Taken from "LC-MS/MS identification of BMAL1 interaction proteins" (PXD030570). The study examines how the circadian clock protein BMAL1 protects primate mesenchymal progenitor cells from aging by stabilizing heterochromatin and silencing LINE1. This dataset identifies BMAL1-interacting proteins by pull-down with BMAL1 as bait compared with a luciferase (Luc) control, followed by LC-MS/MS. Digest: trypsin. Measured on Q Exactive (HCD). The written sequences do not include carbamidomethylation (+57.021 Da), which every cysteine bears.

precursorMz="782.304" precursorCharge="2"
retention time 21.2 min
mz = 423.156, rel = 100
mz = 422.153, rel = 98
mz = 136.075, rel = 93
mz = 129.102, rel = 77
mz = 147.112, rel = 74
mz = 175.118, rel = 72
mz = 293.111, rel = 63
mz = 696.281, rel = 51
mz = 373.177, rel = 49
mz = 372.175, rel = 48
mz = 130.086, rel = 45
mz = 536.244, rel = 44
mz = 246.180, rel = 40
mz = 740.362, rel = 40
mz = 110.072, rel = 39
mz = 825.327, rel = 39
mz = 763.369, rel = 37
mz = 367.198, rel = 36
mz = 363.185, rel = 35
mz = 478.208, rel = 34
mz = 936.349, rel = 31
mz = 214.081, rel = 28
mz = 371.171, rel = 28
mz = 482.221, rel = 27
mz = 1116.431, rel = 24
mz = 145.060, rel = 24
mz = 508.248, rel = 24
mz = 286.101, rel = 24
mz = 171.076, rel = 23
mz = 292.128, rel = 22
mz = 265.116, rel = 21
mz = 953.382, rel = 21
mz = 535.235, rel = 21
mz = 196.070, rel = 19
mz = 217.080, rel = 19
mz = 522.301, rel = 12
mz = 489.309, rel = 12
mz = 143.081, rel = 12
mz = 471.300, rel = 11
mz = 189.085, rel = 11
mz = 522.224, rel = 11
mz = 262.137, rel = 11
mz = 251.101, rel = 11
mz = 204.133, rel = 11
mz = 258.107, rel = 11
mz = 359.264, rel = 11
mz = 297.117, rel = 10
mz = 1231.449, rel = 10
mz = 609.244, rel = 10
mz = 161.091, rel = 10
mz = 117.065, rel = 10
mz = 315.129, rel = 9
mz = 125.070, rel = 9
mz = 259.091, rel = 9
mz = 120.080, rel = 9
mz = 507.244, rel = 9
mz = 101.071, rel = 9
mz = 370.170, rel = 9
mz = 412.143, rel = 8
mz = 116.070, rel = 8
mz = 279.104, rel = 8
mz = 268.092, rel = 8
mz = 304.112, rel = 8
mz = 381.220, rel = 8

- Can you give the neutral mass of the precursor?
  Neutral mass = 2 × (m/z − 1.00728) = 1562.593 Da.

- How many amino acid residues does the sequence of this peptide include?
  A total of 14 residues.

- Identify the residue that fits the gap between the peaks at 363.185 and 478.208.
  Observed 115.023, residue mass 115.027, matched to aspartate (D).

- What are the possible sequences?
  {"GSSTDYQESMDTDK": "very likely"}

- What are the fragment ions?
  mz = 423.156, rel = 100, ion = ?
mz = 422.153, rel = 98, ion = ?
mz = 136.075, rel = 93, ion = imm(Y)
mz = 129.102, rel = 77, ion = y(1)-H2O
mz = 147.112, rel = 74, ion = y(1)
mz = 175.118, rel = 72, ion = ?
mz = 293.111, rel = 63, ion = ?
mz = 696.281, rel = 51, ion = y(6)
mz = 373.177, rel = 49, ion = ?
mz = 372.175, rel = 48, ion = ?
mz = 130.086, rel = 45, ion = y(1)-NH3
mz = 536.244, rel = 44, ion = ?
mz = 246.180, rel = 40, ion = ?
mz = 740.362, rel = 40, ion = ?
mz = 110.072, rel = 39, ion = ?
mz = 825.327, rel = 39, ion = y(7)
mz = 763.369, rel = 37, ion = ?
mz = 367.198, rel = 36, ion = ?
mz = 363.185, rel = 35, ion = y(3)
mz = 478.208, rel = 34, ion = y(4)
mz = 936.349, rel = 31, ion = y(8)-NH3
mz = 214.081, rel = 28, ion = b(3)-H2O
mz = 371.171, rel = 28, ion = ?
mz = 482.221, rel = 27, ion = ?
mz = 1116.431, rel = 24, ion = y(9)
mz = 145.060, rel = 24, ion = b(2)
mz = 508.248, rel = 24, ion = ?
mz = 286.101, rel = 24, ion = internal STD-H2O
mz = 171.076, rel = 23, ion = ?
mz = 292.128, rel = 22, ion = ?
mz = 265.116, rel = 21, ion = ?
mz = 953.382, rel = 21, ion = y(8)
mz = 535.235, rel = 21, ion = ?
mz = 196.070, rel = 19, ion = ?
mz = 217.080, rel = 19, ion = ?
mz = 522.301, rel = 12, ion = ?
mz = 489.309, rel = 12, ion = ?
mz = 143.081, rel = 12, ion = ?
mz = 471.300, rel = 11, ion = ?
mz = 189.085, rel = 11, ion = ?
mz = 522.224, rel = 11, ion = ?
mz = 262.137, rel = 11, ion = y(2)
mz = 251.101, rel = 11, ion = ?
mz = 204.133, rel = 11, ion = ?
mz = 258.107, rel = 11, ion = ?
mz = 359.264, rel = 11, ion = ?
mz = 297.117, rel = 10, ion = ?
mz = 1231.449, rel = 10, ion = ?
mz = 609.244, rel = 10, ion = y(5)
mz = 161.091, rel = 10, ion = ?
mz = 117.065, rel = 10, ion = a(2)
mz = 315.129, rel = 9, ion = b(4)-H2O
mz = 125.070, rel = 9, ion = ?
mz = 259.091, rel = 9, ion = ?
mz = 120.080, rel = 9, ion = ?
mz = 507.244, rel = 9, ion = ?
mz = 101.071, rel = 9, ion = imm(Q)
mz = 370.170, rel = 9, ion = ?
mz = 412.143, rel = 8, ion = ?
mz = 116.070, rel = 8, ion = ?
mz = 279.104, rel = 8, ion = ?
mz = 268.092, rel = 8, ion = ?
mz = 304.112, rel = 8, ion = internal STD
mz = 381.220, rel = 8, ion = ?

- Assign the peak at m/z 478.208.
  mz=478.208; ion=y(4); description=the last 4 residues (DTDK), charge 1+